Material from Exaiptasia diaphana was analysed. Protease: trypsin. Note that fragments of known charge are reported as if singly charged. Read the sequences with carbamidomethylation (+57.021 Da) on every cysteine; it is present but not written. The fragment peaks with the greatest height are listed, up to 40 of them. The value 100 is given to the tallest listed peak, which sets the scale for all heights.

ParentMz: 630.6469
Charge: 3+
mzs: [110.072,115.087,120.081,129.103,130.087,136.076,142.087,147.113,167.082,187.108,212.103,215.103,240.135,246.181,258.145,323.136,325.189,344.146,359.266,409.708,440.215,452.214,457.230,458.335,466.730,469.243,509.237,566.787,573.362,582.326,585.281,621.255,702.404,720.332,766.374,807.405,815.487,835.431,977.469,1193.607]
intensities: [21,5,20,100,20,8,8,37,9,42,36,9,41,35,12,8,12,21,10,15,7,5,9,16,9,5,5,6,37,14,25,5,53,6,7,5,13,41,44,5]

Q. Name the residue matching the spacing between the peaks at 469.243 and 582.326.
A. The gap equals 113.083 and corresponds to leucine or isoleucine (L/I), which has a residue mass of 113.084.

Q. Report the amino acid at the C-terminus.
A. Lysine, symbol K.

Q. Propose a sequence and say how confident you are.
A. KEPNLDS[Phospho]PNIEDVIVK
Assignment confidence: 0.99

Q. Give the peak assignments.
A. y1 +K 147.113; y2 +V 246.181; y3 +I 359.266; y4 +V 458.335; y5 +D 573.362; y6 +E 702.404; y7 +I 815.487; b2 +KE 258.145; b4 +PN 469.243; b5 +L 582.326; y1-H2O 129.103; y1-NH3 130.087; b2-H2O 240.135; b4-NH3 452.214; b7-H3PO4 766.374; b9-H3PO4 977.469; int DV-CO 187.108; int PN 212.103; int DV 215.103; int PNL 325.189; int EDV 344.146; int PNLD 440.215; int IEDV 457.230

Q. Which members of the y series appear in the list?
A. y1, y2, y3, y4, y5, y6 and y7.

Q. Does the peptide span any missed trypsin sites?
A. 1, C-terminal to K1.

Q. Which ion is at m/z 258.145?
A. Identity of m/z 258.145: b2 - the first 2 residues (KE), charge 1+.

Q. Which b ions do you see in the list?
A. b2, b4 and b5.